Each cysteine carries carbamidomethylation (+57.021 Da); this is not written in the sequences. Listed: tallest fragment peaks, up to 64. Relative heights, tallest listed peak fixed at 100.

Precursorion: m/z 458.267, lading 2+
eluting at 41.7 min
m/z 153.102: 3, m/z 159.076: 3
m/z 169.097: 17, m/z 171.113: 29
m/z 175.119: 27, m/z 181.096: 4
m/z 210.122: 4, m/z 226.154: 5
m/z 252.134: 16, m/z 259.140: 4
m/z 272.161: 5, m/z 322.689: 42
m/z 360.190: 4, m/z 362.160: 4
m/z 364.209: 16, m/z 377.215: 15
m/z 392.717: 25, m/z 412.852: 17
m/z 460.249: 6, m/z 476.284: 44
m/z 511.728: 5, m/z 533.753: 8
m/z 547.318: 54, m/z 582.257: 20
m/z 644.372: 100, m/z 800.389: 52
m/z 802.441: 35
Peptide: IGTPAVTTR
Match probability: 99%
PTMs: none
Molecular formula: C39H70N12O13
Monoisotopic mass: 914.5185 Da
Share of listed intensity explained: 75%
Bond coverage: 7 of 8
Residues the ladder does not order: none
Ion assignments:
153.102 → b2-H2O
159.076 → int(GT)
169.097 → int(PA)
171.113 → b2
175.119 → y1
259.140 → y2-NH3
272.161 → b3
322.689 → y6^2+
360.190 → y3-NH3
364.209 → y7-H2O^2+
377.215 → y3
392.717 → y8-H2O^2+
476.284 → y4
547.318 → y5
644.372 → y6
802.441 → y8

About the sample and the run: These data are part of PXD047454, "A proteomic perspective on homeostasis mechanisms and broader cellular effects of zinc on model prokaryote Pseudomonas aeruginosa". The sample derives from Pseudomonas aeruginosa PAO1. The sample: material: cells; medium: M9 minimal medium; time: 16 h (mid-log phase). Enzyme: trypsin. The peptides were measured on Q Exactive.